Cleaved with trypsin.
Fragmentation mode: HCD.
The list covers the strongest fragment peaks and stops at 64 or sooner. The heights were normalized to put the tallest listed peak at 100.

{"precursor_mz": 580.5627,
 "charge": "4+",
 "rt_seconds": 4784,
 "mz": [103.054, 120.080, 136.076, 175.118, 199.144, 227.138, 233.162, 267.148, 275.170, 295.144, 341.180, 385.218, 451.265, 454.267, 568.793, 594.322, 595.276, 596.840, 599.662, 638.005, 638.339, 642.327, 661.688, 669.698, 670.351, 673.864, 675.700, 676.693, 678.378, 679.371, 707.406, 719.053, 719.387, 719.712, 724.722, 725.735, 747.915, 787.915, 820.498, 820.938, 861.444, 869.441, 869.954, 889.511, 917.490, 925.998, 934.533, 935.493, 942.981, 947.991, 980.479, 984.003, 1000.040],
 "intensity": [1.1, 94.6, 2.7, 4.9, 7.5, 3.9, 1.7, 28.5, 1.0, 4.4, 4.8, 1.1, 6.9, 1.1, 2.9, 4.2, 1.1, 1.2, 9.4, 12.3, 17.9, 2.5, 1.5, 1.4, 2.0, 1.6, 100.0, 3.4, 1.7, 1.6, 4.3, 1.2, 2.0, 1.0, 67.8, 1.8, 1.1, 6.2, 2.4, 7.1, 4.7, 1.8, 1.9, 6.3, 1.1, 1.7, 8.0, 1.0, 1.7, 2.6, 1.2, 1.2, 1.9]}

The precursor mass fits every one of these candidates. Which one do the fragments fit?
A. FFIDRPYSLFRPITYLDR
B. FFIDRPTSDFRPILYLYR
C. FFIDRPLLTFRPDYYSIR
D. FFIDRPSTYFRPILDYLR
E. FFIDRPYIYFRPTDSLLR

It's D: FFIDRPSTYFRPILDYLR. Ion types: b and y; matched: 7 for A, 9 for B, 8 for C, 12 for D and 7 for E.

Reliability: high, 99%
Ion assignments:
175.118  y(1)
451.265  y(3)
679.371  y(5)
889.511  y(7)
596.840  y(9)²⁺
678.378  y(10)²⁺
599.662  y(14)³⁺
638.005  y(15)³⁺
675.700  y(16)³⁺
724.722  y(17)³⁺
295.144  b(2)
820.938  b(13)²⁺
947.991  y(15)-NH3²⁺
267.148  a(2)
385.218  int. IDR
120.080  Imm-F
136.076  Imm-Y
638.339  y(15)³⁺+i